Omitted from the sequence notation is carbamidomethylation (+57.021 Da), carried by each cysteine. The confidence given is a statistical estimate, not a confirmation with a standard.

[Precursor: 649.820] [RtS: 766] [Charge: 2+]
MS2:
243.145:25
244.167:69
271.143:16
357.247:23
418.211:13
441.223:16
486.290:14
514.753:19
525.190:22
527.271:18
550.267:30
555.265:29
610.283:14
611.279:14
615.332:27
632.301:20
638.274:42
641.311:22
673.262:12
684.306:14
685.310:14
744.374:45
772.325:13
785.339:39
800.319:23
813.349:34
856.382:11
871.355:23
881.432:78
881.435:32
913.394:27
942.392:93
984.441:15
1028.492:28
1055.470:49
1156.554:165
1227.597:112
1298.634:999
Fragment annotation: y2 = 244.167, y3 = 357.247, y4 = 486.290, y5 = 615.332, y6 = 744.374, y7 = 881.435, y7 2+ = 441.223, y8 = 1028.492, y8 2+ = 514.753, y9 2+ = 550.267, y10 = 1156.554, y11 = 1227.597, b4 = 271.143, b5 = 418.211, b6 = 555.265, b7 = 684.306, b8 = 813.349, b9 = 942.392, b10 = 1055.470, a4 = 243.145, a6 = 527.271, p-NH3 2+ = 641.311, p = 1298.634, int. HEEE = 525.190
Plausible peptides:
1) AAGAFHEEELPK	firm
Theoretical neutral mass: 1297.6303 Da; Backbone bonds with an ion: 10 of 11; Protein match: MotA/TolQ/ExbB proton channel (Amuc_1238, B2URH8); Organism: Akkermansia muciniphila; Precursor neutral mass: 1297.625 Da; Termini: one end was not made by the enzyme; Order not fixed by the main ion series: P11-K12

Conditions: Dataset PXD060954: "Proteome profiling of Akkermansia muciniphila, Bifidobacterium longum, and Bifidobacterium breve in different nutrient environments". Sample from Akkermansia muciniphila ATCC BAA-835. Sample conditions: strain: ATCC BAA-835; treatment: monoculture; medium: BHI base medium; material: cell pellet; time: 24 h. Digestion: trypsin. MS/MS acquired on timsTOF Pro.